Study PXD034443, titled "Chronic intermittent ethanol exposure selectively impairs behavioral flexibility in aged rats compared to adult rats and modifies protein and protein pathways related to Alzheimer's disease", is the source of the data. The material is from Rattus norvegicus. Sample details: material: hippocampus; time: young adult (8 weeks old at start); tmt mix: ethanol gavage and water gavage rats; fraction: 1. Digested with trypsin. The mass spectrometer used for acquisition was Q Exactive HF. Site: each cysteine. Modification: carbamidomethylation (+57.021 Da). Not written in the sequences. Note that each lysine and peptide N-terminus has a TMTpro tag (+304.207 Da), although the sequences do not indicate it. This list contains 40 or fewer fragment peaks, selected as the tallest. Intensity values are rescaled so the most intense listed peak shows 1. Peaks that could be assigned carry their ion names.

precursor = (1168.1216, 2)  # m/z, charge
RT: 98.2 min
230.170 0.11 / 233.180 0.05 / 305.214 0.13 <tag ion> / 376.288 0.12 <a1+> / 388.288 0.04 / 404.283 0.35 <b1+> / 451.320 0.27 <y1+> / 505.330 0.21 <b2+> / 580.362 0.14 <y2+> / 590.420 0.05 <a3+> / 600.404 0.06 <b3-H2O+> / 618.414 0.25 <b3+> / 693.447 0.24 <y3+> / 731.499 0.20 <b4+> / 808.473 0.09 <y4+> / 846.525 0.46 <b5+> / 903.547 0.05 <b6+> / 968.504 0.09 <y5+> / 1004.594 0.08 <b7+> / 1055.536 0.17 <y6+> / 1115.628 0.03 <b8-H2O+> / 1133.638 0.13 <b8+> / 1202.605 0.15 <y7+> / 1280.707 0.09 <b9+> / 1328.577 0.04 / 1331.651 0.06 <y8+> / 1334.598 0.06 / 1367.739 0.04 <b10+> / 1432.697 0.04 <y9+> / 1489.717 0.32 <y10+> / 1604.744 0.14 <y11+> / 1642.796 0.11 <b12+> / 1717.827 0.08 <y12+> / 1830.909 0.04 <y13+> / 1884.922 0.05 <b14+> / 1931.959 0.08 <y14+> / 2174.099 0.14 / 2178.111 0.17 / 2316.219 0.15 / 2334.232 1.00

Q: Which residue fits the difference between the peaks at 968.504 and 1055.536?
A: The gap is 87.032, which matches serine (S), residue mass 87.032.

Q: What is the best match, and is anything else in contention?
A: VTLLDGTEFSCDLEK [99%]

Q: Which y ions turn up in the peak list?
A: y1, y2, y3, y4, y5, y6, y7, y8, y9, y10, y11, y12, y13 and y14.